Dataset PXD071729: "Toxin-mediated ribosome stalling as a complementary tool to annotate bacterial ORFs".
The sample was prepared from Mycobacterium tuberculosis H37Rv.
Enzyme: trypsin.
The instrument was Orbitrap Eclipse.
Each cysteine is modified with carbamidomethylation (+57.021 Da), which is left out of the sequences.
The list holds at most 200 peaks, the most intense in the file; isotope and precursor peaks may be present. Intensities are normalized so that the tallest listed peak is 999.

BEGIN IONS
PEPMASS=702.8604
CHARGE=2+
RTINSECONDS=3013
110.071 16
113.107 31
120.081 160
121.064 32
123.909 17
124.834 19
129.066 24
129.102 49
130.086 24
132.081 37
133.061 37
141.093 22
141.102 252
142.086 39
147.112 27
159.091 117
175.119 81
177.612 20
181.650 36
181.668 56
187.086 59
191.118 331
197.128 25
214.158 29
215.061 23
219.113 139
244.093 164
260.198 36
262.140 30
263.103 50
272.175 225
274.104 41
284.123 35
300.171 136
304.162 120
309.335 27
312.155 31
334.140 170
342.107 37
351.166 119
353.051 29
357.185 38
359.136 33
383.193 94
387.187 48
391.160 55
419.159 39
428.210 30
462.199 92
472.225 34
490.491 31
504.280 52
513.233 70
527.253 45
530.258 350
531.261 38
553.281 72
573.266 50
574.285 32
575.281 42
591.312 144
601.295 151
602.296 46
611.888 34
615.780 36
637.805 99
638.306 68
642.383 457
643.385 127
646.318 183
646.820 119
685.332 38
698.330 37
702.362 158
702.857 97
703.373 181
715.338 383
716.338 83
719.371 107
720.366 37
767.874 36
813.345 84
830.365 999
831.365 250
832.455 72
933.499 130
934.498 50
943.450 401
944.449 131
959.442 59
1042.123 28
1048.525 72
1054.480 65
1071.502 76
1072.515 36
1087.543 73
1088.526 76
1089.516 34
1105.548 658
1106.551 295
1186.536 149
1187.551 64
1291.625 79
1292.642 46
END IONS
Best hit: IWGDTLQSNKDK (confidence 99%)
Modified residues: none | Molecular formula: C61H97N17O21 | Calculated mass: 1403.7045 Da | Cleavages seen: 10 of 11 | Observed mass: 1403.706 Da
Marked peaks:
- y1-H2O, 129.10
- y1-NH3, 130.09
- y1, 147.11
- W immonium, 159.09
- y2, 262.14
- a2, 272.18
- int. GDT, 274.10
- b2, 300.17
- int. WGD, 359.14
- int. GDTL, 387.19
- b4, 472.23
- y4, 504.28
- y10^2, 553.28
- b5, 573.27
- y5-NH3, 574.29
- y5, 591.31
- y11-NH3^2, 637.81
- y11-NH3^2 iso1, 638.31
- y11^2, 646.32
- y11^2 iso1, 646.82
- prec^2, 702.86
- y6, 719.37
- y7, 832.46
- y8, 933.50
- y8 iso1, 934.50
- y9, 1048.53
- y10-H2O, 1087.54
- y10-NH3, 1088.53
- y10, 1105.55
- y10 iso1, 1106.55
- y11, 1291.63
Another precursor seems to contribute: AFDQIDNAPEER (2+, m/z 702.82): y1 175.12, b2 219.11, y2 304.16, b3 334.14, b4 462.20, y4 530.26, b5 575.28, y5 601.30, y6 715.34, y7 830.37, y8 943.45, y9 1071.50, y10 1186.54